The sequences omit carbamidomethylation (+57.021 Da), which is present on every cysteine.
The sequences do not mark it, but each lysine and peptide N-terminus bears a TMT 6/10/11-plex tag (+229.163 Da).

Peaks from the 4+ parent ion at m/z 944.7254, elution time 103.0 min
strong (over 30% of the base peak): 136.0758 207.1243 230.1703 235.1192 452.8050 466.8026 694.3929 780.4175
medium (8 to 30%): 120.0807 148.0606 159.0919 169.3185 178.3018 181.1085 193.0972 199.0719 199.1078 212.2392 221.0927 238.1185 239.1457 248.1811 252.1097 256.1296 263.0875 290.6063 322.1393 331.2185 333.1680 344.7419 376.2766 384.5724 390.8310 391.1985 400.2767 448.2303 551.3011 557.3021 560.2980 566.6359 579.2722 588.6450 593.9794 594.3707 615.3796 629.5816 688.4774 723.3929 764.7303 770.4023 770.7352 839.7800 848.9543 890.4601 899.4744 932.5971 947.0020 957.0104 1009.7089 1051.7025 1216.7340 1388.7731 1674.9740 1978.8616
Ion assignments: 120.0807 [immonium F], 136.0758 [immonium Y], 148.0606 [y1+], 159.0919 [immonium W], 230.1703 [whole tag], 238.1185 [int. PTG-H2O], 256.1296 [int. PTG], 263.0875 [y2+], 322.1393 [int. TGY], 331.2185 [b1+], 344.7419 [b2++], 448.2303 [int. NPHV], 466.8026 [b4++], 688.4774 [b2+], 694.3929 [b8++], 770.4023 [b16+++], 770.7352 [b16+++ M+1], 780.4175 [b10++], 848.9543 [b11++], 890.4601 [b12-H2O++], 899.4744 [b12++], 932.5971 [b4+], 947.0020 [b13-H2O++]
Assignment: TKPFPWGDGN[Deamidated]HTLFHNPHVNPLPTGYEDE
Est. probability: 75%
Measured neutral mass: 3774.872 Da

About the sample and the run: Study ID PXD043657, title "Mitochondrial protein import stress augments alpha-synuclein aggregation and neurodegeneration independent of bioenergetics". Species: Mus musculus. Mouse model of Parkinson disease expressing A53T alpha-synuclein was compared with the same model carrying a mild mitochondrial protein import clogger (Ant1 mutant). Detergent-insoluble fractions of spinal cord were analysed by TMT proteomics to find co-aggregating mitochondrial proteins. Sample details: material: spinal cord, Triton X-100 insoluble fraction; extract: 0.5% Triton X-100 insoluble fraction. enzyme=trypsin. Data were collected on Orbitrap Fusion Lumos.